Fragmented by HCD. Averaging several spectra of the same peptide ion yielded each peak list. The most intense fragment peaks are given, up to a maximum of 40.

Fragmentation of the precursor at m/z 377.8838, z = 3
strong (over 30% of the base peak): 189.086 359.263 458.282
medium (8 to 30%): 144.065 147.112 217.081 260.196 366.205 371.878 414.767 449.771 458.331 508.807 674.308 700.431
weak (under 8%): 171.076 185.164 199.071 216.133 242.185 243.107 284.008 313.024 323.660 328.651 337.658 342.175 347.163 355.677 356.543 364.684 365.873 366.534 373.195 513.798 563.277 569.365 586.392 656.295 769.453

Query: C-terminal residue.
K, lysine.

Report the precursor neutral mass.
A neutral mass of 1130.630 Da follows from (m/z − 1.00728) × 3.

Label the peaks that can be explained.
- 147.112: y1 +K
- 260.196: y2 +L
- 359.263: y3 +V
- 458.331: y4 +V
- 586.392: y5 +Q
- 700.431: y6 +N
- 414.767: y7++ +K
- 458.282: y8++ +S
- 508.807: y9++ +T
- 217.081: b2 +DT
- 674.308: b6
- 337.658: b6++
- 242.185: y2-H2O
- 569.365: y5-NH3
- 449.771: y8-NH3++
- 199.071: b2-H2O
- 656.295: b6-H2O
- 328.651: b6-H2O++
- 189.086: a2
- 371.878: prec-H2O+++
- 216.133: int. SK
- 243.107: int. NQ
- 342.175: int. NQV

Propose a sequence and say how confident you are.
DTSKNQVVLK 99%

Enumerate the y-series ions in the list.
y1, y2, y3, y4, y5, y6, y7, y8 and y9.

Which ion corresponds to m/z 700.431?
m/z 700.431 is identified as y6, representing the last 6 residues (NQVVLK), charge 1+.

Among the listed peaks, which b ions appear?
b2 and b6.